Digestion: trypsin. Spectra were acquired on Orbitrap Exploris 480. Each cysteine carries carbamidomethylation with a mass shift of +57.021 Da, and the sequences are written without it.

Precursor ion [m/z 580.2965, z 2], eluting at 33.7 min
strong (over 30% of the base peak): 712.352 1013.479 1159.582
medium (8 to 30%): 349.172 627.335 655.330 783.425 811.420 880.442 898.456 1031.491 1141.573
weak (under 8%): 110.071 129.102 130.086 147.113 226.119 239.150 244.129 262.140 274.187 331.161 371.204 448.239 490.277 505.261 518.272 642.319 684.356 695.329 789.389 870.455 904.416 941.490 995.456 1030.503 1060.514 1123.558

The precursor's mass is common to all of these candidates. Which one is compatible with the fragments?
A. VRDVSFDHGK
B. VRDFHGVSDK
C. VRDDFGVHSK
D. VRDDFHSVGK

Selected: B, VRDFHGVSDK.

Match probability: 99%
Annotation:
- 147.113: y(1)
- 262.140: y(2)
- 349.172: y(3)
- 448.239: y(4)
- 505.261: y(5)
- 642.319: y(6)
- 789.389: y(7)
- 904.416: y(8)
- 1060.514: y(9)
- 371.204: b(3)
- 518.272: b(4)
- 655.330: b(5)
- 712.352: b(6)
- 811.420: b(7)
- 898.456: b(8)
- 1013.479: b(9)
- 129.102: y(1)-18
- 130.086: y(1)-17
- 244.129: y(2)-18
- 331.161: y(3)-18
- 239.150: b(2)-17
- 695.329: b(6)-17
- 880.442: b(8)-18
- 490.277: a(4)
- 627.335: a(5)
- 684.356: a(6)
- 783.425: a(7)
- 870.455: a(8)
- 1159.582: p
- 110.071: Imm-H